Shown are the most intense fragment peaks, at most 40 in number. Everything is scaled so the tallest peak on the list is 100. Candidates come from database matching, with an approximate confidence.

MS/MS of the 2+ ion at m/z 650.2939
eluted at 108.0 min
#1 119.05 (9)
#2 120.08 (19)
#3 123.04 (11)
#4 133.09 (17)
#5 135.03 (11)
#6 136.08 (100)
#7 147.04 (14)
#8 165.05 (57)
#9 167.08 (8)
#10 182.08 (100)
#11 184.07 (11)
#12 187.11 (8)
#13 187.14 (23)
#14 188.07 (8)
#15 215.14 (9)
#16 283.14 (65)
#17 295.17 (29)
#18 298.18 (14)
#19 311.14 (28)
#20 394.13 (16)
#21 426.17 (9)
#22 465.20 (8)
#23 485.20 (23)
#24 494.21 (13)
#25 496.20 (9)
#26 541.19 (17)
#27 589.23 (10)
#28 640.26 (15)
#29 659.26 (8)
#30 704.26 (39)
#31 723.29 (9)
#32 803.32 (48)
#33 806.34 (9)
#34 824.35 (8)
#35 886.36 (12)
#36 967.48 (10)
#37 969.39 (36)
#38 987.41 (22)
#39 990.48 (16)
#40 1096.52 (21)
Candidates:
1. YFYDDVTTLY | very strong
Share of listed intensity explained: 61%; Backbone bonds with an ion: 6 of 9; Source protein: Long-chain-fatty-acid--CoA ligase 1 (ACSL1, P33121); Measured neutral mass: 1298.573 Da; Order not fixed by the main ion series: Y1-F2, Y3-D4
Explained peaks: 120.08 [F immonium], 136.08 [Y immonium], 182.08 [y1], 187.14 [internal-TL-CO], 215.14 [internal-TL], 283.14 [a2], 295.17 [y2], 311.14 [b2], 394.13 [internal-YDD], 426.17 [internal-FYD], 541.19 [internal-FYDD], 589.23 [b4], 704.26 [b5], 803.32 [b6], 886.36 [b7-H2O], 987.41 [b8-H2O]

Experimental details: The sample derives from Homo sapiens. Sample details: material: primary tumor tissue (colon); clinical group: colorectal adenocarcinoma; extract: HLA class I peptides (W6/32 immunoprecipitation). Which protease was used? None; the peptides were measured undigested. Mass spectrometer used: Orbitrap Ascend.